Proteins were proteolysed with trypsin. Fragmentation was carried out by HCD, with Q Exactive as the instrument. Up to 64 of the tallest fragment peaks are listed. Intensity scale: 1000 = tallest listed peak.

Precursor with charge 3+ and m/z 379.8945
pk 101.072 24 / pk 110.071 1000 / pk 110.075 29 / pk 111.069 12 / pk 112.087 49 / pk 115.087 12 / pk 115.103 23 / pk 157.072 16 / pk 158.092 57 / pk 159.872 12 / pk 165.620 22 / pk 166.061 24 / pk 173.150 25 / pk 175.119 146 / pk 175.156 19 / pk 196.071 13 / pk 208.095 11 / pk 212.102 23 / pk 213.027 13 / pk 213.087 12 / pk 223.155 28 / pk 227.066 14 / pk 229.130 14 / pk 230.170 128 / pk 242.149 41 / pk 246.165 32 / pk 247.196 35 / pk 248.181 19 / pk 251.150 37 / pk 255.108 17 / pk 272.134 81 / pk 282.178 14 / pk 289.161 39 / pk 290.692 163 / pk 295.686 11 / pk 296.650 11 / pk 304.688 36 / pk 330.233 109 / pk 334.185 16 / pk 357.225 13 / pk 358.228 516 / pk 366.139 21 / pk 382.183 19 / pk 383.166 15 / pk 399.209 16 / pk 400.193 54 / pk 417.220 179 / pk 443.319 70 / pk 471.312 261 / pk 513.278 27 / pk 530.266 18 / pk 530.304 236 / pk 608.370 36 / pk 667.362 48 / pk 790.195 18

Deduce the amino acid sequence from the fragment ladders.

The neutral mass is 1136.662 Da for the 3+ precursor at m/z 379.8945.

y series (read from the C-terminus; start 19.018, water plus a proton):
y1 175.119: +156.101 = R
y2 289.161: +114.042 = N
y3 417.220: +128.059 = Q
y4 530.304: +113.084 = L/I
y5 667.362: +137.058 = H
Gap from the last y ion to MH+: 470.31 = maybe L/I + Q, after taking off the terminal +229.16; order not shown

The b-ion series, read from the N-terminus, with a start of 1.007 (one proton):
b1 358.228: +357.221 = Q with the terminal +229.16
b2 471.312: +113.084 = L/I
b3 608.370: +137.058 = H

Peptide match [TMT6plex]-QLHLQNR; calc. mass 1136.662 Da. The masses do not tell L from I, so that choice is not read from the ladders.

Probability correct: 0.99
Peak assignments:
175.119 y1
289.161 y2
417.220 y3
530.304 y4
667.362 y5
334.185 y5 2+
358.228 b1
471.312 b2
608.370 b3
304.688 b3 2+
158.092 y1-NH3
272.134 y2-NH3
399.209 y3-H2O
400.193 y3-NH3
513.278 y4-NH3
295.686 b3-H2O 2+
330.233 a1
443.319 a2
223.155 int(LH-CO)
242.149 int(LQ)
251.150 int(LH)
101.072 Imm-Q
110.071 Imm-H
112.087 Imm-R-NH3
230.170 intact tag